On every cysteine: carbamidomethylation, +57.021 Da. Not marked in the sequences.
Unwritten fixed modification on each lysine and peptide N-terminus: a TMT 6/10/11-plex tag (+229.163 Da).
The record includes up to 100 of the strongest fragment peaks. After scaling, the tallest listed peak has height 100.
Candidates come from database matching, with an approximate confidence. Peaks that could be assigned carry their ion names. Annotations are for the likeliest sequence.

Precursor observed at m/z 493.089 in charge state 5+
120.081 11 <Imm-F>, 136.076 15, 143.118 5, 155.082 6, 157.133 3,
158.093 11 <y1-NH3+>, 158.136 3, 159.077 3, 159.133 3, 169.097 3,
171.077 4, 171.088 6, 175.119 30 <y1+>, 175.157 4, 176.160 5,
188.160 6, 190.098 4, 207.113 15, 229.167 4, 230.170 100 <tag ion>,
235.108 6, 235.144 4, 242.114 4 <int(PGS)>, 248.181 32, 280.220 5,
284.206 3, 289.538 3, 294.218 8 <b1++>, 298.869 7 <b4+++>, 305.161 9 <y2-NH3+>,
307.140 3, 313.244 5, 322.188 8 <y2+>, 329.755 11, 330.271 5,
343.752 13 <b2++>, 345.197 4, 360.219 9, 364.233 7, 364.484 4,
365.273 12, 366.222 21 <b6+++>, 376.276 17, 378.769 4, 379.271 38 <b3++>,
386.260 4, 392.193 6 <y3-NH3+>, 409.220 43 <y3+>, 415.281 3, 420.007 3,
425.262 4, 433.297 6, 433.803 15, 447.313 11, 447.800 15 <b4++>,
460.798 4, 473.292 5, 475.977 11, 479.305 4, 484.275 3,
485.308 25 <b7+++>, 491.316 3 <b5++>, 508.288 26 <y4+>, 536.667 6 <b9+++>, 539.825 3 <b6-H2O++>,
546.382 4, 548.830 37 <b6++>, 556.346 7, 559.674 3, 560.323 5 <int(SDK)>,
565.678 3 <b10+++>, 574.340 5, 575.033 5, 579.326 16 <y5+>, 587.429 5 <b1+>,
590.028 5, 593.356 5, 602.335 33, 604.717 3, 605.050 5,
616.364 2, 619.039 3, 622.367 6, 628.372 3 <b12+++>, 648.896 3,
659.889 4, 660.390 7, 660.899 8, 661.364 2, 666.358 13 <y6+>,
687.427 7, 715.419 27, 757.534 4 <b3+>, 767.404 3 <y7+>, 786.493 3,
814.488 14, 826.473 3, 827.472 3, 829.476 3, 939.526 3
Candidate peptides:
1. KVAHSDKPGSTSAVSFR, almost certain
PTMs: only the fixed ones | Molecular formula: C100[13C]12H184N27[15N]3O31 | Matched intensity: 51% | Protein: Vesicle-associated membrane protein-associated protein A (Vapa, Q9WV55) | Residues: 205-221 | Protein's organism: Mus musculus | Order taken from the database: P8-G9

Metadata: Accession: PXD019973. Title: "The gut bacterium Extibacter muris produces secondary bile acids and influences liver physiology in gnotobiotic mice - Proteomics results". Species: Mus musculus. Experimental condition: material: liver. For digestion, trypsin was used. Which instrument? Q Exactive HF.